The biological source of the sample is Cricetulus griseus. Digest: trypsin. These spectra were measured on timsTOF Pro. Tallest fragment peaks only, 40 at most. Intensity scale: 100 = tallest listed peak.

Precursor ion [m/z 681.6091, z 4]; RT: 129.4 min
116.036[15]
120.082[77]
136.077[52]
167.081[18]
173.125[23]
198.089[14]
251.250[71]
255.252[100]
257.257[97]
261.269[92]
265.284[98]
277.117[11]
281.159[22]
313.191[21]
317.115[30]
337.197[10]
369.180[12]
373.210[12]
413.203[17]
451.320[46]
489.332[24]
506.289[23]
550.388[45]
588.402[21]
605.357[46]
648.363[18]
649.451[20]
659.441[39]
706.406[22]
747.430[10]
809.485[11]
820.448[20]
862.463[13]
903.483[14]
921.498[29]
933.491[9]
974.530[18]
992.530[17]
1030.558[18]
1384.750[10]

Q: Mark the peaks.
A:
451.320 y1 +K[TMTpro]
550.388 y2 +V
649.451 y3 +V
809.485 y4 +C[Carbamidomethyl]
1384.750 y9
506.289 b2 +[TMTpro]-NS
605.357 b3 +V
706.406 b4 +T
820.448 b6 +GG
921.498 b7 +T
992.530 b8 +A
903.483 b7-H2O
974.530 b8-H2O
413.203 int(PSLD)
120.082 imm(F)
136.077 imm(Y)

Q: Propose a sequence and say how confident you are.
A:
  [TMTpro]-NSVTGGTAAFEPSLDYC[Carbamidomethyl]VVK[TMTpro] [confident]
Looks chimeric with: [TMTpro]-AIVAIENPADVSVISSR (3+, m/z 682.39): b2 489.332, b3 588.402, y6 648.363, b4 659.441, y7 747.430, y8 862.463, y10 1030.558